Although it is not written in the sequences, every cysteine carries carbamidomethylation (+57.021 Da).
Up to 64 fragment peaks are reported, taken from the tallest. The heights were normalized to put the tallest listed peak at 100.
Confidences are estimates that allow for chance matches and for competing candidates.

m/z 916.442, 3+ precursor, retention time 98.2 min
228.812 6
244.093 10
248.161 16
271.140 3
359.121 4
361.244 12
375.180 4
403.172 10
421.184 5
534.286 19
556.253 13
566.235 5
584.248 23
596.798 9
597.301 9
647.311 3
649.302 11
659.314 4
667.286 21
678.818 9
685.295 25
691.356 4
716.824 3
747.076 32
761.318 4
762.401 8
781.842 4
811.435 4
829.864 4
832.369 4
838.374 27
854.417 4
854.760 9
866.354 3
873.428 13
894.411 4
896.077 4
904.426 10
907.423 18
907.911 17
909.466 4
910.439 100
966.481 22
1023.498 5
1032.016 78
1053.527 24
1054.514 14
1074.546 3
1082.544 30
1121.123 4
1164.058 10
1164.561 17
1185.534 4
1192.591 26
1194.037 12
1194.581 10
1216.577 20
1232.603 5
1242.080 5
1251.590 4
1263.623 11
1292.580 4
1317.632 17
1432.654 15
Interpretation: EGPHYTPPISNYQAPEGRYNDITK (0.90)
Chemical formula: C122H179N33O40; Cleavages seen: 12 of 23; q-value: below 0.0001; Species: Mus musculus; Precursor neutral mass: 2746.304 Da
Peak assignments:
m/z 248.161: y2
m/z 361.244: y3
m/z 403.172: b4-H2O
m/z 421.184: b4
m/z 556.253: a5
m/z 566.235: b5-H2O
m/z 584.248: b5
m/z 596.798: y10^2
m/z 597.301: y10^2+i
m/z 667.286: b6-H2O
m/z 678.818: b12^2
m/z 685.295: b6
m/z 854.417: y22^3
m/z 873.428: y23^3
m/z 909.466: y7
m/z 910.439: precursor-H2O^3
m/z 1023.498: y18-NH3^2
m/z 1032.016: y18^2
m/z 1082.544: y19^2
m/z 1164.058: y20^2
m/z 1164.561: y20^2+i
m/z 1185.534: b21-NH3^2
m/z 1192.591: y10
m/z 1194.037: b21^2
m/z 1232.603: y21^2
m/z 1242.080: b22-NH3^2
m/z 1263.623: y11
m/z 1292.580: b23-NH3^2

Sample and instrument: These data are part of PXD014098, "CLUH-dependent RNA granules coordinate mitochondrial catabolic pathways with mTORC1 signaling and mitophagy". The origin of the sample is Mus musculus. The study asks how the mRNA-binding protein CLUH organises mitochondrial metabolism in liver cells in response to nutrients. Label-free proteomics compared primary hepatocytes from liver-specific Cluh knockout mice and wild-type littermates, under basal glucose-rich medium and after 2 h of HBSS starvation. Digested with trypsin. Note that the data were acquired on Q Exactive with HCD fragmentation.